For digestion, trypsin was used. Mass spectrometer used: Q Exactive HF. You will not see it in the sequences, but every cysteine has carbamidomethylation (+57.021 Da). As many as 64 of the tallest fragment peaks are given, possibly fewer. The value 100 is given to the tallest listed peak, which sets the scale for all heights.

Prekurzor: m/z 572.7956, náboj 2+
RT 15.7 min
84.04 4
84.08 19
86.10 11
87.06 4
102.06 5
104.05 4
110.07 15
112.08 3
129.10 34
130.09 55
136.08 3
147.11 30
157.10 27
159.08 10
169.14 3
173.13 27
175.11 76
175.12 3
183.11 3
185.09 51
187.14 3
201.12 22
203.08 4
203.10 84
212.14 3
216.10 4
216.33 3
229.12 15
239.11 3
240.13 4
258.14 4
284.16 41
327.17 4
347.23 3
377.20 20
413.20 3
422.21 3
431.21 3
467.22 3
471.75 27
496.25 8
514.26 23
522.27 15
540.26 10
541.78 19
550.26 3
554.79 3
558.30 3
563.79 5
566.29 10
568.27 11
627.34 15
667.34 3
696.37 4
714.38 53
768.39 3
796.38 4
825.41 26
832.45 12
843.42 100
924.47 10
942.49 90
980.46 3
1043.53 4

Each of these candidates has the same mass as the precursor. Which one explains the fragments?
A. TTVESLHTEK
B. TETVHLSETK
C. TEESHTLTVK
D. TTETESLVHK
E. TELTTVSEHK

Option A.

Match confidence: 0.99
Fragment assignments: 84.04: Imm-E-H2O, 84.08: Imm-K-NH3, 86.10: Imm-L/I, 102.06: Imm-E, 110.07: Imm-H, 129.10: y(1)-H2O, 130.09: y(1)-NH3, 147.11: y(1), 173.13: int TV-CO, 175.11: a(2), 183.11: int TV-H2O, 185.09: b(2)-H2O, 201.12: int TV, 203.10: b(2), 229.12: int VE, 239.11: int HT, 258.14: y(2)-H2O, 284.16: b(3)-H2O, 377.20: y(3), 413.20: b(4)-H2O, 422.21: y(7)(2+), 431.21: b(4), 467.22: int ESLH, 471.75: y(8)(2+), 496.25: y(4)-H2O, 514.26: y(4), 522.27: y(9)(2+), 563.79: prec-H2O(2+), 627.34: y(5), 696.37: y(6)-H2O, 714.38: y(6), 768.39: b(7), 825.41: y(7)-H2O, 843.42: y(7), 924.47: y(8)-H2O, 942.49: y(8), 980.46: b(9)-H2O, 1043.53: y(9)